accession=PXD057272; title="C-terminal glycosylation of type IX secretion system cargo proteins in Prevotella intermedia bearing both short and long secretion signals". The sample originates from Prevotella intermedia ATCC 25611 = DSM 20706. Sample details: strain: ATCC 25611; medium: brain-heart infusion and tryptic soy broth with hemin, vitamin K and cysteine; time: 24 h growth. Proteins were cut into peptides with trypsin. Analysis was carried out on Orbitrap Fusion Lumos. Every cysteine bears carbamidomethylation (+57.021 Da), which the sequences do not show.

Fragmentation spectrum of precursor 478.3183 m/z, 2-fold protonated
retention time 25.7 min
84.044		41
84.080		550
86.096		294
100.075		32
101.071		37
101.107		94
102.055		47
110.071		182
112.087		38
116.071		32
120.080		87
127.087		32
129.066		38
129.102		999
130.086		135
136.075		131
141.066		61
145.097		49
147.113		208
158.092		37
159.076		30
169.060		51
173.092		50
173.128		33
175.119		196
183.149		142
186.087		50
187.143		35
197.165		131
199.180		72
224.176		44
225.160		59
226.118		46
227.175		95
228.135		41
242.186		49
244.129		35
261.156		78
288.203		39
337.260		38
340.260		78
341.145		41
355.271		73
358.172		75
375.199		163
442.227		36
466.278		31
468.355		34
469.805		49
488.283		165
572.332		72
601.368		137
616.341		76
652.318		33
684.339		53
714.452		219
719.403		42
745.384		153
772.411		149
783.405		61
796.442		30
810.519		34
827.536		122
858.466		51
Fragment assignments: 84.080 [K-NH3 immonium], 86.096 [L/I immonium], 101.107 [a1], 129.102 [y1-H2O], 130.086 [y1-NH3], 147.113 [y1], 224.176 [b2-H2O], 225.160 [b2-NH3], 242.186 [b2], 244.129 [y2-NH3], 261.156 [y2], 337.260 [b3-H2O], 340.260 [int LII], 355.271 [b3], 358.172 [y3-NH3], 375.199 [y3], 468.355 [b4], 469.805 [precursor-NH3²⁺], 488.283 [y4], 601.368 [y5], 714.452 [y6], 827.536 [y7]
Possible sequences:
- KLIIINNK (99%)
Formula: C44H82N12O11; Theoretical neutral mass: 954.6226 Da; Backbone bonds with an ion: 7 of 7; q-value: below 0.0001